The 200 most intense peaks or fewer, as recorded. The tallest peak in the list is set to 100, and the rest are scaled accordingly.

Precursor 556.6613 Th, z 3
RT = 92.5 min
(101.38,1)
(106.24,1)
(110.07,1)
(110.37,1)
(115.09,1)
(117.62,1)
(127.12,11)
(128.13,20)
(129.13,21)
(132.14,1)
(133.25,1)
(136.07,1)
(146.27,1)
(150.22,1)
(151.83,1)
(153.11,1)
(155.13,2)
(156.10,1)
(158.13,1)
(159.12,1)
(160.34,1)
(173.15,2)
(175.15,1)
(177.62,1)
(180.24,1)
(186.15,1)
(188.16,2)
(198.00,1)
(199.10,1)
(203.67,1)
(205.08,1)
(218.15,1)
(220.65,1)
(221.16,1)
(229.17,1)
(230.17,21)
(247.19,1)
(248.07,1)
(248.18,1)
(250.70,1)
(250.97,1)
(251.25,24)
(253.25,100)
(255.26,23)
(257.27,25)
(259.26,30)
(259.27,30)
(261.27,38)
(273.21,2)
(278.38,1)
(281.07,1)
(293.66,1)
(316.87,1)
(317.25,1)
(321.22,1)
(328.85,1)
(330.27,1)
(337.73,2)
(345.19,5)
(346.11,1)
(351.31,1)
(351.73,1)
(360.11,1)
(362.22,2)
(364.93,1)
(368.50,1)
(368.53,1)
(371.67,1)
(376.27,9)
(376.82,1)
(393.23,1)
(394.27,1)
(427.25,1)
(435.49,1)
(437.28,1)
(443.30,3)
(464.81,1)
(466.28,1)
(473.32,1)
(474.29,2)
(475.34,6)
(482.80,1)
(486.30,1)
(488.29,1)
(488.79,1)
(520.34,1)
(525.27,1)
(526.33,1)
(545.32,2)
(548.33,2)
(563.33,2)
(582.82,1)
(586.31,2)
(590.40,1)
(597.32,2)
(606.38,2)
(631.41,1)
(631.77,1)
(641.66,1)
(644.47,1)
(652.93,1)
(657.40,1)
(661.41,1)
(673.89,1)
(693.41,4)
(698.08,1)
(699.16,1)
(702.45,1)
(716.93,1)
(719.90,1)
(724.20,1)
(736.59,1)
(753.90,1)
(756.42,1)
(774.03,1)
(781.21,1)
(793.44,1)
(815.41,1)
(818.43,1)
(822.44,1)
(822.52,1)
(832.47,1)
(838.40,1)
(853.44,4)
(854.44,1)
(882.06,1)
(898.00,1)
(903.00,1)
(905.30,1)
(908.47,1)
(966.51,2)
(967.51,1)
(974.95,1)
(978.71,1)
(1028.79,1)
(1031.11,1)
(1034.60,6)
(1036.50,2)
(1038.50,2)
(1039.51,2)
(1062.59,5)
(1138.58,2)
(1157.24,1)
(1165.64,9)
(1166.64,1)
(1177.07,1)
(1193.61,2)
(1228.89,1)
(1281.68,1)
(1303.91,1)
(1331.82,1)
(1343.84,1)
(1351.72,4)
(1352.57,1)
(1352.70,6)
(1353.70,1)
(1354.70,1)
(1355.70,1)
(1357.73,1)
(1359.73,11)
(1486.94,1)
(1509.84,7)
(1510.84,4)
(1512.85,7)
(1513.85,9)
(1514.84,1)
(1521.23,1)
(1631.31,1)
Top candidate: [TMT6plex]-DK[TMT6plex]LC[Carbamidomethyl]SMVK[TMT6plex] [90%]
Modifications: a TMT 6/10/11-plex tag on the N-terminus, a TMT 6/10/11-plex tag on K2, carbamidomethylation on C4 and a TMT 6/10/11-plex tag on K8; Precursor mass error: -5.9 ppm; Explained intensity: 21%; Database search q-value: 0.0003; Protein match: Small ribosomal subunit protein eS1 (MGAL_10B057105, A0A8B6CX88); Protein positions: 91-98; Protein's organism: Mytilus galloprovincialis
Peaks accounted for: 127.12 reporter ion, 128.13 reporter ion, 129.13 reporter ion, 230.17 intact tag, 345.19 b1, 351.73 b2++, 376.27 y1, 475.34 y2, 488.29 b4++, 597.32 b6++, 606.38 y3, 693.41 y4, 702.45 b2, 853.44 y5, 854.44 y5 M+1, 1034.60 a5, 1062.59 b5

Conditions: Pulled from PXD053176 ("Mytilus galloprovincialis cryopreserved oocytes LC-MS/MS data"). In terms of species, the sample is from Mytilus galloprovincialis. Sample details: material: oocytes; multiplexed conditions: seawater control, DMSO 1.5 M, ethylene glycol 1.5 M, each cryoprotectant with flash freezing or monitored slow freezing; fraction: 7. Cleaved with trypsin. Tandem mass spectra were obtained on LTQ Orbitrap Elite.